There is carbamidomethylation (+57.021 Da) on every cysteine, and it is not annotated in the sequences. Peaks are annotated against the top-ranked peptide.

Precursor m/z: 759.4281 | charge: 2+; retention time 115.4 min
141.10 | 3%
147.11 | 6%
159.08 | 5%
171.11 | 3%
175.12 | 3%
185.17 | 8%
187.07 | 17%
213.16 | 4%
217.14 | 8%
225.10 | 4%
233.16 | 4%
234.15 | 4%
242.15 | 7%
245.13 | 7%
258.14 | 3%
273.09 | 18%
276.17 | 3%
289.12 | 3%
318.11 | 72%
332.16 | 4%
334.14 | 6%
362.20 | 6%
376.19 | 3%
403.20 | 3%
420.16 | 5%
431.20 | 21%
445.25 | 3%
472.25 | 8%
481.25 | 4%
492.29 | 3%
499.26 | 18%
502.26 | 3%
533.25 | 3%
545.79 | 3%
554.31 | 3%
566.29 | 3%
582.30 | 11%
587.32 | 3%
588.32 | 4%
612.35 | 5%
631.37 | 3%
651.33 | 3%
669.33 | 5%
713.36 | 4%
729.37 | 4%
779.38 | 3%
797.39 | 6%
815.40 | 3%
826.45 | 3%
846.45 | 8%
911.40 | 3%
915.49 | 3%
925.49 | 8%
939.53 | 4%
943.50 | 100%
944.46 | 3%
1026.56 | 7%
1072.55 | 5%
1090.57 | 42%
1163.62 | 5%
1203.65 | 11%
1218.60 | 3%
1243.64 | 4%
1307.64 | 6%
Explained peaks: {"y1": 147.11, "y2": 234.15, "y6": 566.29, "y7": 713.36, "y8": 826.45, "y9": 939.53, "y10": 1026.56, "y11": 1163.62, "b2": 171.11, "b3": 242.15, "b5": 492.29}
Sequence: IGAIHSLIFGGFASK (confidence 0.90)
Mods: none
Formula: C72H112N18O18
Precursor mass error: +1.0 ppm
Bonds covered: 10 of 14
Protein match: Acyl-CoA synthetase short-chain family member 3, mitochondrial (Acss3, A0A0G2K047)
Location: 187-201
Stretches of unproven order: I1-G2, G10-A13

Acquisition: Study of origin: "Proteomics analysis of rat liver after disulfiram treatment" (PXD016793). Organism(s): Rattus norvegicus. Sample details: strain: Sprague-Dawley; material: liver; treatment: disulfiram; dose: 100 mg/kg body weight; medium: standard diet; time: 12 weeks. The digesting enzyme was trypsin. Tandem mass spectra were obtained on Q Exactive by means of HCD fragmentation.